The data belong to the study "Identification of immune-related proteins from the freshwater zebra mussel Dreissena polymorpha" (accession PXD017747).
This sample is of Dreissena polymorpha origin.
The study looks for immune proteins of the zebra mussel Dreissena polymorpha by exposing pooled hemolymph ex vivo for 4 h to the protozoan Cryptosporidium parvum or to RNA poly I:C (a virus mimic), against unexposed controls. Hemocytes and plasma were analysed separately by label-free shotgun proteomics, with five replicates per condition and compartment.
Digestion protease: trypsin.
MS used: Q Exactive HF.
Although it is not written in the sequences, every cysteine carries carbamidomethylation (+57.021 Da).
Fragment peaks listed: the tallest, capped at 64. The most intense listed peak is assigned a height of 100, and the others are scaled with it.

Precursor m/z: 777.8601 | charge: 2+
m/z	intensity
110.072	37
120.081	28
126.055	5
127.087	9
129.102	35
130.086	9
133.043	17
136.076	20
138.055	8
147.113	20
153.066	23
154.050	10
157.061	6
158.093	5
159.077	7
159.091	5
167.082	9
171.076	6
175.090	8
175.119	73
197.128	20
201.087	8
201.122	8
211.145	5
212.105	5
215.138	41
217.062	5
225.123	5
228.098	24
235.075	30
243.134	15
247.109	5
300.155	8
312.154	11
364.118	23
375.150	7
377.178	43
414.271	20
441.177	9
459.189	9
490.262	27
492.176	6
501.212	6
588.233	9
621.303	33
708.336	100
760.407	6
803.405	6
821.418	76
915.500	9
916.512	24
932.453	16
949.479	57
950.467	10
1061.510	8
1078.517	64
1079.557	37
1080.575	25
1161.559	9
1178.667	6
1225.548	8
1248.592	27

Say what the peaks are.
175.119 y1 +R
377.178 y3 +SD
490.262 y4 +L
621.303 y5 +M
708.336 y6 +S
821.418 y7 +L
949.479 y8 +Q
1078.517 y9 +E
1225.548 y10 +M(ox)
243.134 b2 +EL
158.093 y1-NH3
803.405 y7-H2O
932.453 y8-NH3
1161.559 y10-CH4SO
1248.592 y11-CH4SO
225.123 b2-H2O
312.154 b3-H2O
459.189 b4-H2O
588.233 b5-H2O
215.138 a2
201.122 LS internal
217.062 SM(ox)-H2O internal
235.075 SM(ox) internal
364.118 SM(ox)E internal
492.176 SM(ox)EQ internal

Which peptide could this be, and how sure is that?
ELSM(ox)EQLSMLSDR (confident, 99%)

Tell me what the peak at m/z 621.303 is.
m/z 621.303 is labelled y5, which refers to the last 5 residues (MLSDR), charge 1+.

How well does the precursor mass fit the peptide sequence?
From the calculated m/z, 777.8605, an error of -0.6 ppm follows.

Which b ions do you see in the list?
b2.